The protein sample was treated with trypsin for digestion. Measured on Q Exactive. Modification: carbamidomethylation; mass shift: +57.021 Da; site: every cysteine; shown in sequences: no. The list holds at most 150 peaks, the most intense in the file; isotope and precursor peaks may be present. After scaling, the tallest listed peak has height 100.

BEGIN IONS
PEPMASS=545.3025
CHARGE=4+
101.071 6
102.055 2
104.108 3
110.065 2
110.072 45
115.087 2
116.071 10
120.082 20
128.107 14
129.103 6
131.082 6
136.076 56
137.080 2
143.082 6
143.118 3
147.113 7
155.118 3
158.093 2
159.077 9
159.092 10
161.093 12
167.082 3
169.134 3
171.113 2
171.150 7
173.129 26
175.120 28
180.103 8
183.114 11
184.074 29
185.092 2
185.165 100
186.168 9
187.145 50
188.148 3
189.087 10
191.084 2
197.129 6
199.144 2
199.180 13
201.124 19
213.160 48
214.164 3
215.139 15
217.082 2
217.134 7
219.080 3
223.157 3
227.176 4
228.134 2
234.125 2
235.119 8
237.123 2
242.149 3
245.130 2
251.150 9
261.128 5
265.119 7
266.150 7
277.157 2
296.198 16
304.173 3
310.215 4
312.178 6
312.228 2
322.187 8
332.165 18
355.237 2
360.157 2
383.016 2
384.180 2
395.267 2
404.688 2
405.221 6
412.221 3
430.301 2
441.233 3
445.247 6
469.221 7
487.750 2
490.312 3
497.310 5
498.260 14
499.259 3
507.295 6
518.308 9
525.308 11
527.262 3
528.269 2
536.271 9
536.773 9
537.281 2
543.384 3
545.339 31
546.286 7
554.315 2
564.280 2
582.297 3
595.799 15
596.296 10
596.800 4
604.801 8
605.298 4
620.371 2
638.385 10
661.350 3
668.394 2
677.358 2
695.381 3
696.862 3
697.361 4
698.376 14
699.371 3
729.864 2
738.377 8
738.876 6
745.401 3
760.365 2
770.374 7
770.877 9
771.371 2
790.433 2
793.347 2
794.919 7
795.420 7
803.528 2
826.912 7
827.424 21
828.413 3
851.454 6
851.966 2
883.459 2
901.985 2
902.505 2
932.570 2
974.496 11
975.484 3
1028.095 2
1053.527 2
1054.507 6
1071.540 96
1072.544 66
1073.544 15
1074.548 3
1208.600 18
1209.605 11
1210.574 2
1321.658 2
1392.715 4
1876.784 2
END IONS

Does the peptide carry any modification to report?
Yes, list oxidation on M7.

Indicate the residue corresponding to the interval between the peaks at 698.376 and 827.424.
Gap: 129.048 | Match: glutamate (E) | Residue mass: 129.043

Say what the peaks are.
E immonium (102.055), H immonium (110.072), F immonium (120.082), y1-NH3 (158.093), W immonium (159.092), internal VV-CO (171.150), internal VT-CO (173.129), y1 (175.120), internal VT-H2O (183.114), a2 (185.165), a2 M+1 (186.168), internal TL-CO (187.145), internal TL-CO M+1 (188.148), internal ES-CO (189.087), internal M[+15.9949]A-CO (191.084), internal TL-H2O (197.129), internal VV (199.144), internal LL-CO (199.180), internal VT (201.124), b2 (213.160), b2 M+1 (214.164), internal TL (215.139), internal ES (217.082), internal PF-CO (217.134), internal M[+15.9949]A (219.080), internal LH-CO (223.157), internal LL (227.176), internal HP (235.119), internal PF (245.130), internal LH (251.150), internal LM[+15.9949] (261.128), y2 (312.178), b3 (312.228), internal ALH (322.187), internal LM[+15.9949]A (332.165), b4-H2O (395.267), y10+++ (441.233), internal LLM[+15.9949]A (445.247), internal M[+15.9949]ALH (469.221), y7++ (487.750), y3 (498.260), y3 M+1 (499.259), y8-H2O++ (527.262), y8++ (536.271), y8++ M+1 (536.773), y9-H2O++ (595.799), y9-H2O++ M+1 (596.296), y9-H2O++ M+2 (596.800), y9++ (604.801), y9++ M+1 (605.298), y10++ (661.350), y11++ (696.862), y11++ M+1 (697.361), y5 (698.376), y12-CH4SO++ (738.377), y12-CH4SO++ M+1 (738.876), internal PFESIW (760.365), y12++ (770.374), y12++ M+1 (770.877), y13-CH4SO++ (794.919), y13-CH4SO++ M+1 (795.420), y13++ (826.912), y6 (827.424), y14++ (883.459), y7 (974.496), y8-H2O (1053.527), y8-NH3 (1054.507), y8 (1071.540), y8 M+1 (1072.544), y8 M+2 (1073.544), y8 M+3 (1074.548), y9 (1208.600), y9 M+1 (1209.605), y10 (1321.658), y11 (1392.715)

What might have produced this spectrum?
* LVVTLLM[+15.9949]ALHPFESIWHR | 99%

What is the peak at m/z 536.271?
mz=536.271; ion=y8++; description=the last 8 residues (PFESIWHR), charge 2+

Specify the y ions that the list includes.
y1, y2, y3, y5, y6, y7, y8, y9, y10, y11, y12, y13 and y14.

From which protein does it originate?
Phytoene desaturase (al-1, P21334), residues 164 to 181.

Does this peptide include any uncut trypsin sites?
No missed sites.